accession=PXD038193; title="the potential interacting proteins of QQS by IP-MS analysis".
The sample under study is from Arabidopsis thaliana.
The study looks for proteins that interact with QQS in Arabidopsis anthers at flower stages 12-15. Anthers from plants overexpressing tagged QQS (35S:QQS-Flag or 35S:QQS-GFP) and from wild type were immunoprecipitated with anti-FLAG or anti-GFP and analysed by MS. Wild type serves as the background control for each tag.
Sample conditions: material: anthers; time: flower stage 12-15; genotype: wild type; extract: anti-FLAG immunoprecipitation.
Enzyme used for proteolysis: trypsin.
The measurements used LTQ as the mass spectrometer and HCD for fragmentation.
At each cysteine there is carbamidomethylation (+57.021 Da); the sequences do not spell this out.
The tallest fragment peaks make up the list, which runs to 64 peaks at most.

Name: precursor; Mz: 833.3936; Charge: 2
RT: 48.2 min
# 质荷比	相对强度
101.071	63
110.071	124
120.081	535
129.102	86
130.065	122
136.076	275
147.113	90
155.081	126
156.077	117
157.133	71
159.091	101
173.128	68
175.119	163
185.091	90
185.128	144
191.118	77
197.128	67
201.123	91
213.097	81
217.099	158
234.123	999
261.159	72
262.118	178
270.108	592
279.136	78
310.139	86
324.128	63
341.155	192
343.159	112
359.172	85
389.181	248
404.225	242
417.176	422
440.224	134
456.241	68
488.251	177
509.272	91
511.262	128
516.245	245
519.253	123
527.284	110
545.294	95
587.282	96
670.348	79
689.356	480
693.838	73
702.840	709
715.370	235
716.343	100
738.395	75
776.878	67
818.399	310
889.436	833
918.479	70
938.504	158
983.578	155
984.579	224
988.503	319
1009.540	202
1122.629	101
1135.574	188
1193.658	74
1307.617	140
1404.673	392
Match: NFPGDFVAEGLDQTR (0.99)
Modifications: none
Mass error: -4.1 ppm
Intensity explained: 60%
Backbone bonds with an ion: 10 of 14
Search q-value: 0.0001
Observed mass: 1664.773 Da
Order taken from the database: N1-F2, G4-D5, G10-L11, Q13-T14
Ion assignments: 234.123 [a2]; 889.436 [y8]; 702.840 [y13++]; 270.108 [int(PGD)]; 120.081 [immonium F]; 689.356 [y6]; 417.176 [int(FPGD)]; 1404.673 [y13]; 988.503 [y9]; 818.399 [y7]; 516.245 [int(PGDFV)]; 404.225 [y3]; 1135.574 [y10]; 262.118 [b2]; 175.119 [y1]; 1307.617 [y12]; 155.081 [int(PG)]; 519.253 [y4]; 587.282 [int(PGDFVA)]; 359.172 [b3]; 693.838 [y13-H2O++]; 101.071 [immonium Q]